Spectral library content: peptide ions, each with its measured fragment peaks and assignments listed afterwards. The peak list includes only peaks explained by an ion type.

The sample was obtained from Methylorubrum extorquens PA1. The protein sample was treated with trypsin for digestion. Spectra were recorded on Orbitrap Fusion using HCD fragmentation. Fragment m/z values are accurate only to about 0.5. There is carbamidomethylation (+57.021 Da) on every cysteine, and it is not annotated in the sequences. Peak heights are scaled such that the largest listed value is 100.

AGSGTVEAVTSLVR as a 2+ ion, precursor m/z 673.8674
129.17 : 7% "b2"
175.15 : 10% "y1"
216.07 : 5% "b3"
255.25 : 9% "b4-H2O"
274.14 : 6% "y2"
356.09 : 30% "b5-H2O"
374.16 : 7% "b5"
387.24 : 6% "y3"
455.21 : 27% "b6-H2O"
456.20 : 9% "b6-H2O isotope"
474.35 : 20% "y4"
575.42 : 48% "y5"
584.24 : 8% "b7-H2O"
665.05 : 20% "precursor-H2O++"
745.56 : 71% "y7"
746.62 : 17% "y7 isotope"
856.51 : 5% "y8-H2O"
874.54 : 100% "y8"
875.52 : 21% "y8 isotope"
973.62 : 51% "y9"
974.68 : 14% "y9 isotope"
1074.66 : 11% "y10"
Conf.: 0.99

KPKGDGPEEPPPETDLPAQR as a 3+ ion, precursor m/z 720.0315
326.23 : 6% "a3"
471.21 : 8% "y4"
518.40 : 15% "b10++"
562.25 : 26% "y10++"
566.84 : 13% "b11++"
583.32 : 6% "b6"
584.26 : 9% "y5"
585.33 : 4% "y5 isotope"
610.99 : 100% "y11++"
680.36 : 5% "b7"
800.41 : 4% "y7"
938.46 : 22% "b9"
1026.70 : 22% "y9"
1027.65 : 7% "y9 isotope"
1035.67 : 5% "b10"
1123.65 : 7% "y10"
Conf.: 0.99

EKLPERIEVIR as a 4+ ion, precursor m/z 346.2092
158.05 : 17% "y1-NH3"
175.12 : 90% "y1"
270.17 : 15% "y2-H2O"
271.20 : 18% "y2-NH3"
288.16 : 100% "y2"
353.21 : 79% "b3-H2O"
354.26 : 23% "b3-H2O isotope"
371.26 : 17% "b3"
387.23 : 41% "y3"
388.17 : 12% "y3 isotope"
393.41 : 35% "y6++"
458.00 : 75% "y7++"
468.34 : 8% "b4"
498.22 : 38% "b8++"
506.51 : 53% "y8++"
516.31 : 14% "y4"
597.29 : 9% "b5"
629.42 : 14% "y5"
Conf.: 0.99

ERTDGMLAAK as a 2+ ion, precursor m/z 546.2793
129.15 : 75% "y1-H2O"
147.12 : 57% "y1"
218.18 : 48% "y2"
289.19 : 21% "y3"
481.90 : 59% "y9++"
537.03 : 100% "precursor-H2O++"
690.58 : 41% "b6"
803.54 : 54% "b7"
874.48 : 51% "b8"
875.56 : 19% "b8 isotope"
945.61 : 59% "b9"
Conf.: 0.95

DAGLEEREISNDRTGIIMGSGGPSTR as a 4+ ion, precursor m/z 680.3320
159.18 : 19% "a2"
175.16 : 16% "y1"
187.06 : 11% "b2"
244.09 : 12% "b3"
363.13 : 11% "y3"
460.20 : 27% "y4"
517.31 : 18% "y5"
574.44 : 18% "y6"
661.51 : 20% "y7"
700.44 : 14% "y8-H2O"
718.39 : 45% "y8"
719.34 : 15% "y8 isotope"
743.33 : 19% "b13++ or a7"
788.38 : 10% "y22+++"
822.52 : 18% "b15++"
845.07 : 51% "y24+++"
849.39 : 34% "y9"
879.07 : 51% "b16++"
935.60 : 100% "b17++"
1000.96 : 10% "b18++"
Conf.: 0.99